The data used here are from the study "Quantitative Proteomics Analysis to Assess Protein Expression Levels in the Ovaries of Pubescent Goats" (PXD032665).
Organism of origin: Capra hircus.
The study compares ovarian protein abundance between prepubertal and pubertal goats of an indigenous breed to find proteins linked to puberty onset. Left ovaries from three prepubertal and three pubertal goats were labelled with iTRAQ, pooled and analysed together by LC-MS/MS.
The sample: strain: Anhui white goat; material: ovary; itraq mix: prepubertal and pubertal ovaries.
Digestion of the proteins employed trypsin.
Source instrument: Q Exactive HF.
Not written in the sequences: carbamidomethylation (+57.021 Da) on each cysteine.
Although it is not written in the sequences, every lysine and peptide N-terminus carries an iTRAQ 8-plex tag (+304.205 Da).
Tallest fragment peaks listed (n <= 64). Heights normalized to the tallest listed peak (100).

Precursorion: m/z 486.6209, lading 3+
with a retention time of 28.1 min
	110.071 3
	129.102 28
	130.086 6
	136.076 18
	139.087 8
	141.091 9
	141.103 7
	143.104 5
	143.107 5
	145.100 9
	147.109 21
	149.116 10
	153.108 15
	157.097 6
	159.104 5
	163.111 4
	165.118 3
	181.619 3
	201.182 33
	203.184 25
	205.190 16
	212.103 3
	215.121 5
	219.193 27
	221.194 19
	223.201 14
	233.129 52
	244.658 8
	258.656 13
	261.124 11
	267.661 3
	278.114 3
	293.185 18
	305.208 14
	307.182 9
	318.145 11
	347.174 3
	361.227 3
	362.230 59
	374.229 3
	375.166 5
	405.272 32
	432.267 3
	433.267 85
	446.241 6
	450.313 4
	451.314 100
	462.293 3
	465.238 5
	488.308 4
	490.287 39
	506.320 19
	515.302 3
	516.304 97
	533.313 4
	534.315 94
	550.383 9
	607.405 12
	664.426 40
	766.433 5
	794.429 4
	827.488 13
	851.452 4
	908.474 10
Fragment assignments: y1 (451.314); b3-H2O (516.304); b3 (534.315); b2 (433.267); b1 (362.230); int(PY-CO) (233.129); y4 (664.426); a2 (405.272); int(GV-CO) (129.102); a3 (506.320); imm. Y (136.076); cleaved tag (305.208); y5 (827.488); y3 (607.405); int(PYG) (318.145); int(PY) (261.124); b7 (908.474); y2 (550.383); int(GV) (157.097); int(PYGG) (375.166); a5 (766.433); b6 (851.452); b5 (794.429); int(YGG) (278.114)
Putative peptide: GATPYGGVK (confidence 99%)
Molecular formula: C52[13C]14H108N16[15N]2O18
Cleavages seen: 8 of 8
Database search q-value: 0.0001
From protein: Acetyl-CoA acetyltransferase, mitochondrial (ACAT1, A0A8C2RP62)
Position in protein: 206-214
Precursor neutral mass: 1456.841 Da
Order not shown by the fragments: none